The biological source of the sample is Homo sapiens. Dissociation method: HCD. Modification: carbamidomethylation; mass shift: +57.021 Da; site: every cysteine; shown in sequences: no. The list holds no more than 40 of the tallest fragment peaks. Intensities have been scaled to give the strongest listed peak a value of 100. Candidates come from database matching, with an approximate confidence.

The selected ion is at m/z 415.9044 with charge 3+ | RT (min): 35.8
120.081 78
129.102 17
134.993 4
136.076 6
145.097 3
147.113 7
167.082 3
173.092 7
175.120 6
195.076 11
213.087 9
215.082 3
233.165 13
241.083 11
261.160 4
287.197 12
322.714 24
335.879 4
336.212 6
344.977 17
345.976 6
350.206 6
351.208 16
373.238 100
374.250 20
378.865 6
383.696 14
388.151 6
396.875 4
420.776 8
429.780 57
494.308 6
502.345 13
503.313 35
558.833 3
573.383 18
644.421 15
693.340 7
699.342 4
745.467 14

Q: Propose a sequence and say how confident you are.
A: [-17.0265]-QEFLTAAKKAR
Match confidence: 99%

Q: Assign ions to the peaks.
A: imm. F at 120.081, int(TA-CO) at 145.097, int(TA) at 173.092, y(1) at 175.120, a(2) at 213.087, int(FL-CO) at 233.165, b(2) at 241.083, int(FL) at 261.160, y(5)²⁺ at 287.197, y(6)²⁺ at 322.714, y(9)³⁺ at 335.879, y(7)²⁺ at 373.238, y(3) at 374.250, b(3) at 388.151, y(8)-H2O²⁺ at 420.776, y(8)²⁺ at 429.780, y(9)-H2O²⁺ at 494.308, y(4) at 502.345, y(9)²⁺ at 503.313, y(10)-H2O²⁺ at 558.833, y(5) at 573.383, y(6) at 644.421, y(7) at 745.467